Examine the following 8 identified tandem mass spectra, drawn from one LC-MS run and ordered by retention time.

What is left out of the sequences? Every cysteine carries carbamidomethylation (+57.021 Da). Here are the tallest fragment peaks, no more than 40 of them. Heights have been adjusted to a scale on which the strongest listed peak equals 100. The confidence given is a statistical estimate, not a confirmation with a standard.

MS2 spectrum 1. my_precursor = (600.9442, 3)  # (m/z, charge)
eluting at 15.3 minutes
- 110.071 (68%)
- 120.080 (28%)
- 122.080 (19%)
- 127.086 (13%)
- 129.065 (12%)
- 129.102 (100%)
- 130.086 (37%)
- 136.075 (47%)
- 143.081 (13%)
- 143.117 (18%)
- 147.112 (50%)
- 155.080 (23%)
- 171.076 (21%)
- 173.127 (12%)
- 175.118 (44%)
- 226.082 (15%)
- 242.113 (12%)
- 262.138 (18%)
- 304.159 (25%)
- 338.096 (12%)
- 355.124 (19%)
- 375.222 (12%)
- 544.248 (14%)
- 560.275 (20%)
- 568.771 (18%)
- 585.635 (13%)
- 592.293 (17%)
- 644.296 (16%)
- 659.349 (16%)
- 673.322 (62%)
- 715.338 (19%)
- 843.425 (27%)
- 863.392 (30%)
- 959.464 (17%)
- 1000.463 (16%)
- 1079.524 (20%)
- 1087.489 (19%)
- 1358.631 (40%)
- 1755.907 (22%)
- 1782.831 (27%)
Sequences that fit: {"QNEAASLSHCQAELDK": "secure"}
Theoretical neutral mass: 1799.8108 Da | Precursor error: -0.0 ppm | Order not fixed by the main ion series: Q1-E3, S6-L7, C10-E13
Peaks accounted for:
- 110.071: imm(H)
- 129.102: y1-H2O+
- 130.086: y1-NH3+
- 147.112: y1+
- 226.082: b2-NH3+
- 262.138: y2+
- 355.124: b3-NH3+
- 375.222: y3+
- 544.248: y9++
- 644.296: y11++
- 715.338: y13++
- 863.392: y7+
- 1000.463: y8+
- 1087.489: y9+
- 1358.631: y12+

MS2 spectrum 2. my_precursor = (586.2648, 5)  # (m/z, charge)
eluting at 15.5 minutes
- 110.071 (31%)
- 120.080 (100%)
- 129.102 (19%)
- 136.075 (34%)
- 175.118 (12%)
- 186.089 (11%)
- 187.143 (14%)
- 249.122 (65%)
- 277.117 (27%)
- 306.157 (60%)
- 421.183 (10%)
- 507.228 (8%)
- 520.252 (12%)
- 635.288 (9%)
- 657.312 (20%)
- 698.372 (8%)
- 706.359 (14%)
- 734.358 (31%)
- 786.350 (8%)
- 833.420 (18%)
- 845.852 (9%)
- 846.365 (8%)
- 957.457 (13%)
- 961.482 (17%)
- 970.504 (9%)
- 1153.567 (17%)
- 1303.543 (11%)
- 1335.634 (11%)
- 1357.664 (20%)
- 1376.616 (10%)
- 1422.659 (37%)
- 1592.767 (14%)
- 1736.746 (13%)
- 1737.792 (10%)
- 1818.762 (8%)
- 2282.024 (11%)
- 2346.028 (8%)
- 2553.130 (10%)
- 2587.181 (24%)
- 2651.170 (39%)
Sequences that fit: {"FEPGQSHAGVVQYSHNQM[+15.9949]QEHVDMR": "probable"}
Theoretical neutral mass: 2926.2875 Da | Precursor error: +0.0 ppm | Order not fixed by the main ion series: F1-E2, P3-S6, H7-V11, Y13-H15, N16-Q19
Peaks accounted for:
- 110.071: imm(H)
- 120.080: imm(F)
- 136.075: imm(Y)
- 175.118: y1+
- 249.122: a2+
- 277.117: b2+
- 306.157: y2+
- 421.183: y3+
- 507.228: int(PGQSH)
- 520.252: y4+
- 657.312: y5+
- 786.350: y6+
- 845.852: y13++
- 1303.543: y10+
- 1818.762: y14+
- 2282.024: y19+
- 2587.181: y23-CH4SO+
- 2651.170: y23+

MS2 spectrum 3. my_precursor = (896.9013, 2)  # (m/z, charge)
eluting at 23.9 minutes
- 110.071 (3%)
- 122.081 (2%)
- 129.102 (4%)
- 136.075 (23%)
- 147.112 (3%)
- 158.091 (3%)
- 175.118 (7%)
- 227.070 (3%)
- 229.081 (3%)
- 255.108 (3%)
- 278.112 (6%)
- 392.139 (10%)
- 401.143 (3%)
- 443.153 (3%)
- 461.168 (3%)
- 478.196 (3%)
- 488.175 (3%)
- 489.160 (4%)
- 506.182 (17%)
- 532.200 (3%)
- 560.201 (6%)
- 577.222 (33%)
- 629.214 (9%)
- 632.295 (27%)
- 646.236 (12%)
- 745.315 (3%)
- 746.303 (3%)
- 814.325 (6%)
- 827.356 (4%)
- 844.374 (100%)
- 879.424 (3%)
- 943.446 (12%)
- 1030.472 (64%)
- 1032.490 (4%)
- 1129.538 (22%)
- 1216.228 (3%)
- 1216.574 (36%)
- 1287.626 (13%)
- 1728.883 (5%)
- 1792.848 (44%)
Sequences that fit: {"M[+15.9949]DKDAETHRLM[+15.9949]EER": "probable"}
Theoretical neutral mass: 1791.7880 Da | Precursor error: +0.0 ppm | Order not fixed by the main ion series: M1-D4, E6-E12
Peaks accounted for:
- 110.071: imm(H)
- 158.091: y1-NH3+
- 175.118: y1+
- 478.196: a4+
- 488.175: b4-H2O+
- 489.160: b4-NH3+
- 506.182: b4+
- 560.201: b5-NH3+
- 577.222: b5+
- 745.315: b12++
- 1216.574: y9+
- 1287.626: y10+

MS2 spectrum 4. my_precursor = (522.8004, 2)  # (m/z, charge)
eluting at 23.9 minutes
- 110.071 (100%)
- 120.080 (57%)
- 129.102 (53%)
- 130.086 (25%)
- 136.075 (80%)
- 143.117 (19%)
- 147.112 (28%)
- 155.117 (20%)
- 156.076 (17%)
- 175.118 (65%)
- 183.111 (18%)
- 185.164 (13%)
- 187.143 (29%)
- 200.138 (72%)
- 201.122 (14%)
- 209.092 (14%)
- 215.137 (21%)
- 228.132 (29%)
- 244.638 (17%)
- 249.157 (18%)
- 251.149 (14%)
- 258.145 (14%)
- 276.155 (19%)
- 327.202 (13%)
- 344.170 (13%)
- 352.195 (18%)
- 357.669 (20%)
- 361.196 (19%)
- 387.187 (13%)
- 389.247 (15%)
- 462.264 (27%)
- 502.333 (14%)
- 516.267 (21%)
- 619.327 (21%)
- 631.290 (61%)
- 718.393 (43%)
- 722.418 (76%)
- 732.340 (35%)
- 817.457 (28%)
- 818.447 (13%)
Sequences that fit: {"NLVVTIEEK": "secure"}
Theoretical neutral mass: 1043.5863 Da | Precursor error: -0.0 ppm | Order not fixed by the main ion series: N1-L2, T5-E7
Peaks accounted for:
- 129.102: y1-H2O+
- 130.086: y1-NH3+
- 147.112: y1+
- 200.138: a2+
- 228.132: b2+
- 258.145: y2-H2O+
- 276.155: y2+
- 327.202: b3+
- 387.187: y3-H2O+
- 619.327: y5+
- 718.393: y6+
- 817.457: y7+

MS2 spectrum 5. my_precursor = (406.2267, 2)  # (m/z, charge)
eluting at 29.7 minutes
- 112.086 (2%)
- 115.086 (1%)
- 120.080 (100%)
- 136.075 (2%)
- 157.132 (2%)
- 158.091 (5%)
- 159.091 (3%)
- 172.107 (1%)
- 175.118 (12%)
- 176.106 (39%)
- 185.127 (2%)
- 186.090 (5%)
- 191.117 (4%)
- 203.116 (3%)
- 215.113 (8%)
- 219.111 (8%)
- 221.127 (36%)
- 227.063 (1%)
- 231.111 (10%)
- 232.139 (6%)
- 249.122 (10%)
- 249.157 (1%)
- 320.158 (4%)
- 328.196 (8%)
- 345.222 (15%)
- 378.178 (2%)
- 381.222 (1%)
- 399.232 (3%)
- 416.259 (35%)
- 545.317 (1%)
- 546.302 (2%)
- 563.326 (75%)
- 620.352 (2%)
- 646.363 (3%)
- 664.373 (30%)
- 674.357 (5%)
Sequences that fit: {"FTFALGR": "secure"}
Theoretical neutral mass: 810.4388 Da | Precursor error: +0.0 ppm | Order not fixed by the main ion series: none
Peaks accounted for:
- 112.086: imm(R-NH3)
- 120.080: imm(F)
- 157.132: int(AL-CO)
- 158.091: y1-NH3+
- 175.118: y1+
- 185.127: int(AL)
- 191.117: int(FA-CO)
- 215.113: y2-NH3+
- 219.111: int(FA)
- 221.127: a2+
- 231.111: b2-H2O+
- 232.139: y2+
- 249.122: b2+
- 320.158: int(TFA)
- 328.196: y3-NH3+
- 345.222: y3+
- 378.178: b3-H2O+
- 399.232: y4-NH3+
- 416.259: y4+
- 546.302: y5-NH3+
- 563.326: y5+
- 646.363: y6-H2O+
- 664.373: y6+

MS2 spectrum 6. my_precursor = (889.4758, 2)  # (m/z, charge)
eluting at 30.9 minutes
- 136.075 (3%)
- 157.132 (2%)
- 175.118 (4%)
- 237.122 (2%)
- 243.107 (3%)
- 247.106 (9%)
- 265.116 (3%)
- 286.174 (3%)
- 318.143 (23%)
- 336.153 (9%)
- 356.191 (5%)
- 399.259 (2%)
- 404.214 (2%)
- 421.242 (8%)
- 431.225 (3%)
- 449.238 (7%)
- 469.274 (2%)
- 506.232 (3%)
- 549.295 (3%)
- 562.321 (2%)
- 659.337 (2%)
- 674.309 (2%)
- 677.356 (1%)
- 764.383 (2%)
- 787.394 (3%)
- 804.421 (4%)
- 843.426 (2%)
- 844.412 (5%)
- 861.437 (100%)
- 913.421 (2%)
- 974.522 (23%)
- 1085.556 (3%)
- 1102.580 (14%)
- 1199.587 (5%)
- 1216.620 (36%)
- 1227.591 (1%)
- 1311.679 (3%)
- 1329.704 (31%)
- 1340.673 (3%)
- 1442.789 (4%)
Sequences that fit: {"YTAILNQIPSQSSSIR": "secure"}
Theoretical neutral mass: 1776.9370 Da | Precursor error: +0.0 ppm | Order not fixed by the main ion series: Y1-T2, S12-I15
Peaks accounted for:
- 136.075: imm(Y)
- 175.118: y1+
- 237.122: a2+
- 243.107: int(NQ)
- 247.106: b2-H2O+
- 265.116: b2+
- 286.174: int(TAI)
- 318.143: b3-H2O+
- 336.153: b3+
- 356.191: int(LNQ)
- 399.259: int(TAIL)
- 421.242: a4+
- 431.225: y8++
- 449.238: b4+
- 469.274: int(ILNQ)
- 549.295: y5+
- 562.321: b5+
- 659.337: b6-NH3+
- 677.356: y6+
- 764.383: y7+
- 787.394: b7-NH3+
- 804.421: b7+
- 843.426: y8-H2O+
- 844.412: y8-NH3+
- 861.437: y8+
- 974.522: y9+
- 1085.556: y10-NH3+
- 1102.580: y10+
- 1199.587: y11-NH3+
- 1216.620: y11+
- 1329.704: y12+
- 1442.789: y13+

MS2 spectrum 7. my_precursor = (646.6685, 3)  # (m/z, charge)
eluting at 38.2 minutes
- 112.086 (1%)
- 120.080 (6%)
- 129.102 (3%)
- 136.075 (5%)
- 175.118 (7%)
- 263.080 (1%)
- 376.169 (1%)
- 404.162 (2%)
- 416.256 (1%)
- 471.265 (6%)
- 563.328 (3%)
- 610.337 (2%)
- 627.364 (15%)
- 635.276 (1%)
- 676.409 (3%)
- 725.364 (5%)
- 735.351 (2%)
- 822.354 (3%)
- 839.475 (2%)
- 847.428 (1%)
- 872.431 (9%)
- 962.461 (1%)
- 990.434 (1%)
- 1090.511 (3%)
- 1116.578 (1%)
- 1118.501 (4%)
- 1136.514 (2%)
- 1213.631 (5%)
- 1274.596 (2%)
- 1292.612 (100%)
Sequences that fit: {"QGTFYKPGGYYLFLQR": "probable"}
Theoretical neutral mass: 1936.9836 Da | Precursor error: +0.1 ppm | Order not fixed by the main ion series: Q1-K6, G8-Y10, L14-Q15
Peaks accounted for:
- 112.086: imm(R-NH3)
- 120.080: imm(F)
- 136.075: imm(Y)
- 175.118: y1+
- 416.256: y3+
- 563.328: y4+
- 676.409: y5+
- 725.364: b6+
- 839.475: y6+
- 1116.578: y9+
- 1213.631: y10+

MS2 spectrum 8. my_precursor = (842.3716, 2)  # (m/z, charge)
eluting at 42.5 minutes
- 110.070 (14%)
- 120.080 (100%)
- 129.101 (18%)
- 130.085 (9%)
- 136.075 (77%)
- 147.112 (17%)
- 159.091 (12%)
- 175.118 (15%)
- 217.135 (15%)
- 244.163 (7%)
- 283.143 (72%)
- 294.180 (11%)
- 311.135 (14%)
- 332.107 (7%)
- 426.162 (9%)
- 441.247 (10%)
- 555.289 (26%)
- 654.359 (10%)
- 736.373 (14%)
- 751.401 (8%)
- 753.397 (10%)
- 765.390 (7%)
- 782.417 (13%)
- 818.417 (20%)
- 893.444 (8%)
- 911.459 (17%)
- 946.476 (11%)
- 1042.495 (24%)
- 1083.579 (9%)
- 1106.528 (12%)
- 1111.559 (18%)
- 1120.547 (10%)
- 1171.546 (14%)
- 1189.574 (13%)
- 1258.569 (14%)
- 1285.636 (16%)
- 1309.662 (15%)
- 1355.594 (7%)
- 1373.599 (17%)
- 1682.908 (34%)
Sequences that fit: {"FYDSEMEQVNFFK": "secure"}
Theoretical neutral mass: 1682.7287 Da | Precursor error: -0.0 ppm | Order not fixed by the main ion series: F1-Y2
Peaks accounted for:
- 120.080: imm(F)
- 129.101: y1-H2O+
- 130.085: y1-NH3+
- 136.075: imm(Y)
- 147.112: y1+
- 283.143: a2+
- 294.180: y2+
- 311.135: b2+
- 332.107: int(DSE)
- 426.162: b3+
- 441.247: y3+
- 555.289: y4+
- 654.359: y5+
- 765.390: y6-NH3+
- 782.417: y6+
- 893.444: y7-H2O+
- 911.459: y7+
- 1042.495: y8+
- 1171.546: y9+
- 1258.569: y10+
- 1355.594: y11-H2O+
- 1373.599: y11+

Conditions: The sample was taken from Mus musculus. The study tests whether intratumoral injection of the trivalent live attenuated measles, mumps and rubella vaccine controls tumors in syngeneic mouse models of hepatocellular and colorectal cancer. Subcutaneous Hepa 1-6 tumors treated with PBS or MMR were harvested at day 28, formalin-fixed and paraffin-embedded, and profiled by transcriptomics and label-free proteomics. Sample conditions: strain: Hepa 1-6 syngeneic tumor; material: tumor tissue, formalin-fixed paraffin-embedded. Protein digestion was performed with trypsin. Spectra were acquired on Orbitrap Exploris 480.